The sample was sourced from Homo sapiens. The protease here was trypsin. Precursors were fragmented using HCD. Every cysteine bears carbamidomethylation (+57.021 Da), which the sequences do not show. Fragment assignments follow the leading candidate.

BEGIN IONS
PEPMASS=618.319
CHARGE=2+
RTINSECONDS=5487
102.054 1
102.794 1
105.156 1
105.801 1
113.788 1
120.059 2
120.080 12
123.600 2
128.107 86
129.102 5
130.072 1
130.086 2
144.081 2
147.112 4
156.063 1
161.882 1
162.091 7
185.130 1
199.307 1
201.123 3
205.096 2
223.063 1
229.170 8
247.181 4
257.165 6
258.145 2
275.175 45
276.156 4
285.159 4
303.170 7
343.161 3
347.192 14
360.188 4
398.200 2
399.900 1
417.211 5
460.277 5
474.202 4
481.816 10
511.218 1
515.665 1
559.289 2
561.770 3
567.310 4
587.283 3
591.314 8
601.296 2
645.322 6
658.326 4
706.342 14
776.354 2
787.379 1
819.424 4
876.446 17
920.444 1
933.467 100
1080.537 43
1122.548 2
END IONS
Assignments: 147.112 = y1 +K | 276.156 = y2 +E | 347.192 = y3 +A | 460.277 = y4 +L | 591.314 = y5 +M | 706.342 = y6 +D | 819.424 = y7 +L | 876.446 = y8 +G | 933.467 = y9 +G | 1080.537 = y10 +F | 303.170 = b2 +[+42.0106]-IF | 360.188 = b3 +G | 417.211 = b4 +G | 645.322 = b6 +LD | 776.354 = b7 +M | 129.102 = y1-H2O | 130.086 = y1-NH3 | 258.145 = y2-H2O | 285.159 = b2-H2O | 128.107 = a1 | 275.175 = a2 | 185.130 = int(LA) | 205.096 = int(FG) | 343.161 = int(GGLD) | 102.054 = imm. E | 120.080 = imm. F
First choice: [+42.0106]-IFGGLDMLAEK, 0.99
Modified residues: acetylation on the N-terminus
Calculated monoisotopic mass: 1234.6268 Da
Cleavages seen: 10 of 10
From protein: Acidic leucine-rich nuclear phosphoprotein 32 family member B (ANP32B, Q92688)
Position in protein: 76-86
Observed mass: 1234.623 Da